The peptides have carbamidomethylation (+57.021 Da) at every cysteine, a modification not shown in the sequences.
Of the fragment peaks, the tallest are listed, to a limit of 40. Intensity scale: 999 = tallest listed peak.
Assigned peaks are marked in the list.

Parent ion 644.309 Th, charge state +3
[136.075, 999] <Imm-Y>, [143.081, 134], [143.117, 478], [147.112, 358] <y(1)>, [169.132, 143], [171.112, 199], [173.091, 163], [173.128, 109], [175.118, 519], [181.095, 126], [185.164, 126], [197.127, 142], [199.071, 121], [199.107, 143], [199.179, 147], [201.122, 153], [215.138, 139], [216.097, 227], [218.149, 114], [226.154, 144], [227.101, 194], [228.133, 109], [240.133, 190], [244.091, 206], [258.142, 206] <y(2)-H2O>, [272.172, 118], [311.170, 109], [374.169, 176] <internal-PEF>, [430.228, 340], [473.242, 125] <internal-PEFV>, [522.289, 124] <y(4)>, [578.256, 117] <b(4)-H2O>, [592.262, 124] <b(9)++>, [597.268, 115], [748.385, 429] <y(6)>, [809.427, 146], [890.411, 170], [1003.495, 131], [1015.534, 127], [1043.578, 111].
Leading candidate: (+27.99)-FYKEETKNDPEFVEK
How sure: long shot, 35%
Competing matches: none in contention
Measured neutral mass: 1929.905 Da

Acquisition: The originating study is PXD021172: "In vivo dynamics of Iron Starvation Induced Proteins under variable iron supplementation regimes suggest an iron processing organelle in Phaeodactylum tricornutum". The origin of the sample is Phaeodactylum tricornutum. Sample details: material: cells. Protease for the digest: trypsin. Acquisition instrument: Q Exactive Plus.